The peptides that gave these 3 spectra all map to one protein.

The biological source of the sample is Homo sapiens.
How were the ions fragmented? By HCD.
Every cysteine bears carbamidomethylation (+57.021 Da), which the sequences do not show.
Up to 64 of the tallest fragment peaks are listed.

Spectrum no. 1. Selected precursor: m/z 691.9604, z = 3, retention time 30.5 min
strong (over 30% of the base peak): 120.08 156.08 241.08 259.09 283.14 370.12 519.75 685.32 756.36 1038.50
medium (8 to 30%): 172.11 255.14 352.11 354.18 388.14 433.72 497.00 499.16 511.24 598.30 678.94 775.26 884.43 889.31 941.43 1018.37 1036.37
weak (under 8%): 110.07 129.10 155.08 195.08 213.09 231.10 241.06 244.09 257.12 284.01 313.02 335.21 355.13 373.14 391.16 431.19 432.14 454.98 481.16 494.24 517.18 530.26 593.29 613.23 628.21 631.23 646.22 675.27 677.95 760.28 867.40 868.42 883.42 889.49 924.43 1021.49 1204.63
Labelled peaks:
y1 156.08
y2 255.14
y5 598.30
y6 685.32
y7 756.36
y8 884.43
y10 1038.50
y10^2+ 519.75
y11^2+ 593.29
b2 259.09
b3 388.14
b4 517.18
b5 646.22
b6 775.26
b7 889.31
b8 1036.37
y4-17 494.24
y8-17 867.40
y8-18^2+ 433.72
y10-17^2+ 511.24
b2-18 241.08
b3-18 370.12
b4-18 499.16
b5-18 628.21
b8-18 1018.37
a2 231.10
internal-PG 155.08
internal-EN 244.09
internal-QQ 257.12
internal-PGQ 283.14
internal-PGQA 354.18
internal-EEN-18 355.13
internal-EEN 373.14
internal-ENF 391.16
internal-SSQQ 431.19
Imm-H 110.07
Imm-F 120.08
Matches:
1. EEEEEENFPGQASSQQVH [99%]

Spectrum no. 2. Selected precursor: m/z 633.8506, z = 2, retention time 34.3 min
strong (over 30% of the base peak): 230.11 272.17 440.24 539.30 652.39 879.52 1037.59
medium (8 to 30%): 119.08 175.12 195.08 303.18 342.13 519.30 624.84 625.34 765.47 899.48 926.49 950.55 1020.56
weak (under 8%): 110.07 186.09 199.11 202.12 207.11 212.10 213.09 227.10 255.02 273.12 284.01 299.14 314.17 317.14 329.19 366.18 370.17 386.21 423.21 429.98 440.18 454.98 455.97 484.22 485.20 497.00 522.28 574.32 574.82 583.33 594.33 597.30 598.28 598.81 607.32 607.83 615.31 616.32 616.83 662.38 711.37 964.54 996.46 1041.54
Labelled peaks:
y1 175.12
y2 303.18
y3 440.24
y4 539.30
y5 652.39
y6 765.47
y7 879.52
y8 950.55
y9 1037.59
y9^2+ 519.30
y10^2+ 583.33
b2 230.11
b3 317.14
b6 615.31
y3-17 423.21
y4-17 522.28
y9-17 1020.56
y10-18^2+ 574.32
y10-17^2+ 574.82
b2-18 212.10
b2-17 213.09
b3-18 299.14
b4-18 370.17
b5-18 484.22
b5-17 485.20
b6-18 597.30
b6-17 598.28
b7-17 711.37
a2 202.12
precursor-18^2+ 624.84
precursor-17^2+ 625.34
internal-AN 186.09
internal-SAN 273.12
internal-SANL 386.21
Imm-H 110.07
Matches:
1. TQSANLIVHQR [99%]

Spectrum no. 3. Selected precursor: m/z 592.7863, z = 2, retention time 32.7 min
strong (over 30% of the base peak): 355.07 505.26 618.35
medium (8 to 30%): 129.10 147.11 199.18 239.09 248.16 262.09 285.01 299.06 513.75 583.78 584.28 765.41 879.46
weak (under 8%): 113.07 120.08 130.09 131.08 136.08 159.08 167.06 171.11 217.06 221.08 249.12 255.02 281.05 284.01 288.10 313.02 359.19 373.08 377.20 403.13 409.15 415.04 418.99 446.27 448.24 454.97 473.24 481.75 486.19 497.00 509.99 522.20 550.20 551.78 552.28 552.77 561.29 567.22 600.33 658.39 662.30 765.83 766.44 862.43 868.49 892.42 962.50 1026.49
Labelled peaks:
y1 147.11
y2 248.16
y3 377.20
y4 448.24
y5 505.26
y6 618.35
y7 765.41
y8 879.46
y9 1026.49
y9^2+ 513.75
b2 159.08
b5 567.22
y1-18 129.10
y1-17 130.09
y3-18 359.19
y6-18 600.33
y8-17 862.43
y9-64 962.50
y9-64^2+ 481.75
b3-18 288.10
b4-17 403.13
b5-17 550.20
b6-18 662.30
a2 131.08
precursor-18^2+ 583.78
internal-LG 171.11
internal-M(+15.99)N 262.09
internal-M(+15.99)NF 409.15
Imm-F 120.08
Matches:
1. GTM(+15.99)NFLGAETK [99%]

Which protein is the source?
Zinc finger protein 35 (ZNF35, P13682).

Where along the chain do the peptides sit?
EEEEEENFPGQASSQQVH (22-39), GTMNFLGAETK (107-117), TQSANLIVHQR (372-382).

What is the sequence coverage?
Residue count: 40 covered of 527 total (8%).